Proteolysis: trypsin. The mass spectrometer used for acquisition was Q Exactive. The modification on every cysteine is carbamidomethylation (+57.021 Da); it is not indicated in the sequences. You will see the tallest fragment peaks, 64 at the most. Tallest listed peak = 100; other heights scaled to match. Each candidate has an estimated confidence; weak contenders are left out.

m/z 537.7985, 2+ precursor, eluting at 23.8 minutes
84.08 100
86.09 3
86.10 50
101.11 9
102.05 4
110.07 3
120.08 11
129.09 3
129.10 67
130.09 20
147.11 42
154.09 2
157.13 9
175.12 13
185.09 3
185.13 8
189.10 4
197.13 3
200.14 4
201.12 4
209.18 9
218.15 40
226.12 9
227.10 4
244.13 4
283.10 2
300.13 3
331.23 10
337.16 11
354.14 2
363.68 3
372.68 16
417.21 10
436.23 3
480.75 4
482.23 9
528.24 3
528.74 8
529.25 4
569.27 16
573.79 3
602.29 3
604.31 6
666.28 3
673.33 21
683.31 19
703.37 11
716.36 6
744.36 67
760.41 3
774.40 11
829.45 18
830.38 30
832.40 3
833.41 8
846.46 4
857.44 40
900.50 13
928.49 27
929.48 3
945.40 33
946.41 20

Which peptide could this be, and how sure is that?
{"SRAESAAALAK": "firm, 98%"}

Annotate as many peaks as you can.
84.08 [imm K-NH3], 129.10 [y(1)-H2O], 744.36 [b(8)], 86.10 [imm L/I], 147.11 [y(1)], 857.44 [b(9)], 218.15 [y(2)], 928.49 [b(10)], 673.33 [b(7)], 130.09 [y(1)-NH3], 829.45 [a(9)], 372.68 [b(8) 2+], 337.16 [b(7) 2+], 331.23 [y(3)], 101.11 [imm K], 157.13 [AL-CO internal], 185.13 [AL internal], 716.36 [a(8)], 201.12 [y(2)-NH3], 200.14 [y(2)-H2O], 102.05 [imm E], 363.68 [b(8)-H2O 2+], 602.29 [b(6)], 760.41 [y(8)]
Apparently also in the isolation window: KDFNSYGSR [z=2] - 175.12 [y(1)], 244.13 [b(2)], 482.23 [y(4)], 569.27 [y(5)], 683.31 [y(6)], 830.38 [y(7)], 945.40 [y(8)]